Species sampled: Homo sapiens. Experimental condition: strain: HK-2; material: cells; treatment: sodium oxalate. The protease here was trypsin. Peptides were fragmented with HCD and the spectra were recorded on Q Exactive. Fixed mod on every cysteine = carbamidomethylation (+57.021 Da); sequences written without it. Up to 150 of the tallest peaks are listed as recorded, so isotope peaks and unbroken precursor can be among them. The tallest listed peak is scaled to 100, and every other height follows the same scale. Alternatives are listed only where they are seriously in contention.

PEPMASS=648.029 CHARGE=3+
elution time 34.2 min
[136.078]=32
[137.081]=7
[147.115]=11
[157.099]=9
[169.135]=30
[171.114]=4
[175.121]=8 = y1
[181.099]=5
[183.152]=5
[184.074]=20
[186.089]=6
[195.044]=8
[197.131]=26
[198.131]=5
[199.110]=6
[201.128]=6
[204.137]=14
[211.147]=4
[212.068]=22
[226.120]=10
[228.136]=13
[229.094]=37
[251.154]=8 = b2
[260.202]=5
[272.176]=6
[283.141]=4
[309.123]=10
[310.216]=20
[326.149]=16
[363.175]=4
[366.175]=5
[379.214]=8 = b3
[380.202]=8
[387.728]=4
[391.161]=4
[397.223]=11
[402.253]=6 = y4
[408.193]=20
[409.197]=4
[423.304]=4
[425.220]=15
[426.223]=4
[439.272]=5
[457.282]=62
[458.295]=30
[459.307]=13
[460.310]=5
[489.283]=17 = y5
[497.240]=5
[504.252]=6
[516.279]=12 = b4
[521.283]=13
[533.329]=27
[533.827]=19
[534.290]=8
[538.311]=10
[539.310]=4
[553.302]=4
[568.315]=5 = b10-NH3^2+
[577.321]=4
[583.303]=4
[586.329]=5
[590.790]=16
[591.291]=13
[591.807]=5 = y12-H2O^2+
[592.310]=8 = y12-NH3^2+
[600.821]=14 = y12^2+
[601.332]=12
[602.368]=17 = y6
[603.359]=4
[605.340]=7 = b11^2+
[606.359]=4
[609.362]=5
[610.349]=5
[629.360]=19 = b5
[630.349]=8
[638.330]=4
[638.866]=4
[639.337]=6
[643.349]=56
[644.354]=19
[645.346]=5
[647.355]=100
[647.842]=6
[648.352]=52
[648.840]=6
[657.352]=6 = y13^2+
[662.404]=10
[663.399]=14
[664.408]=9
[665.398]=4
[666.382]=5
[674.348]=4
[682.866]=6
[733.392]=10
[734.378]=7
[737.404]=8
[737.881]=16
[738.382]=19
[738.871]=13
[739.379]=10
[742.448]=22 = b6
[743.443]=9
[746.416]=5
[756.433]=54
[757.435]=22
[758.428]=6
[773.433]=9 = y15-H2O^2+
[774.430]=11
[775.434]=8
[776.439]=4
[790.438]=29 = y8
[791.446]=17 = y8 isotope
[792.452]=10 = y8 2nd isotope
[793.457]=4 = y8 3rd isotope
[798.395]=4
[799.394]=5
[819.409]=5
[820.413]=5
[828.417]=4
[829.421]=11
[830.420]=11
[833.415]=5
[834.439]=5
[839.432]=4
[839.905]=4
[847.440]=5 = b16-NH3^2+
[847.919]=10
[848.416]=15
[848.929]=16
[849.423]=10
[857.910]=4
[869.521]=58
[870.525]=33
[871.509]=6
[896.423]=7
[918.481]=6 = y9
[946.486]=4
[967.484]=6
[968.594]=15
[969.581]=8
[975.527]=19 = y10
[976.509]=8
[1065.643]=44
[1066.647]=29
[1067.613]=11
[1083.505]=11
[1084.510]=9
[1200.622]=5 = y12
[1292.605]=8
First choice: IHQHILPQGQGMLSGIGR (prob. 99%)
Elemental formula: C84H140N28O23S; Share of listed intensity explained: 14%; Cleavages seen: 13 of 17; From protein: Nuclear pore complex protein Nup133 (NUP133, Q8WUM0); Taxon: Homo sapiens; Stretches of unproven order: I1-H2, P7-Q8, G15-G17